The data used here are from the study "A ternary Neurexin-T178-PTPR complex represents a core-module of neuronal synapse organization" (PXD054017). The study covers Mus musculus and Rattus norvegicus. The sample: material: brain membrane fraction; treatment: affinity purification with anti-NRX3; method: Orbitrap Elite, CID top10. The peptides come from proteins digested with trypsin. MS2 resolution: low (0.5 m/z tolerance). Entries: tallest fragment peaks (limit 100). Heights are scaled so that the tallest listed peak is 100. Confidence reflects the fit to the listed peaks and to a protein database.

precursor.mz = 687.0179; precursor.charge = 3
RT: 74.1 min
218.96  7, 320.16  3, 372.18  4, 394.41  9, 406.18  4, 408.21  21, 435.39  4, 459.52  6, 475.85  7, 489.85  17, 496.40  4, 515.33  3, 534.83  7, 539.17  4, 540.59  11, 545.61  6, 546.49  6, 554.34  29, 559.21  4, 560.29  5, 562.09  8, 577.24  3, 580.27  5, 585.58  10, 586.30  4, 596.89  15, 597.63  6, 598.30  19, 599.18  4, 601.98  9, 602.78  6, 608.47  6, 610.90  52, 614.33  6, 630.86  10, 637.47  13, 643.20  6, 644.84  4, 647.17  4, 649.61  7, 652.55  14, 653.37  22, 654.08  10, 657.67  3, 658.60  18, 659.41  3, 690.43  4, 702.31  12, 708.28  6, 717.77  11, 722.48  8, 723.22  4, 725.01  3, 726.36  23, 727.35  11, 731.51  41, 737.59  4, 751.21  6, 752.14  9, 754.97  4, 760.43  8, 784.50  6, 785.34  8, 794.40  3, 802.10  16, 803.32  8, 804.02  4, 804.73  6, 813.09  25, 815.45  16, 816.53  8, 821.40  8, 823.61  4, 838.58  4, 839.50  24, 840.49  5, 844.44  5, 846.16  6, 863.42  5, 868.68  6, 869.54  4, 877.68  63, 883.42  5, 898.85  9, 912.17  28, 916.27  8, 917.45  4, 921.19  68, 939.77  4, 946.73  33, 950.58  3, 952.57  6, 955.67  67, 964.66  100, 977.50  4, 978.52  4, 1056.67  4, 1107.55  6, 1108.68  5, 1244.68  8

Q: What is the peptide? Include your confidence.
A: YRDGPLLYELLQYESSL, confident, 99%

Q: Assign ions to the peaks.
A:
| m/z | ion |
|---|---|
| 320.16 | b2 |
| 408.21 | b7²⁺ |
| 489.85 | b8²⁺ |
| 554.34 | b9²⁺ |
| 580.27 | y5-H2O |
| 598.30 | y5 |
| 599.18 | y5 M+1 |
| 601.98 | b10-H2O²⁺ |
| 610.90 | b10²⁺ |
| 658.60 | b11-H2O²⁺ |
| 702.31 | b6 |
| 726.36 | y6 |
| 727.35 | y6 M+1 |
| 731.51 | b12²⁺ |
| 813.09 | b13²⁺ |
| 815.45 | b7 |
| 816.53 | b7 M+1 |
| 821.40 | y7-H2O |
| 839.50 | y7 |
| 840.49 | y7 M+1 |
| 877.68 | b14²⁺ |
| 912.17 | b15-H2O²⁺ |
| 921.19 | b15²⁺ |
| 952.57 | y8 |
| 955.67 | b16-H2O²⁺ |
| 964.66 | b16²⁺ |
| 1107.55 | b9 |
| 1244.68 | y10 |

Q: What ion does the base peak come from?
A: m/z 964.66 is labelled b16²⁺, which refers to the first 16 residues (YRDGPLLYELLQYESS), charge 2+.

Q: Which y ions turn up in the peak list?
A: y5, y6, y7, y8 and y10.

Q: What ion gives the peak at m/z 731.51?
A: The peak at m/z 731.51 is the ion b12²⁺, which here means the first 12 residues (YRDGPLLYELLQ), charge 2+.

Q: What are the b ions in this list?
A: b2, b6, b7, b8, b9, b10, b12, b13, b14, b15 and b16.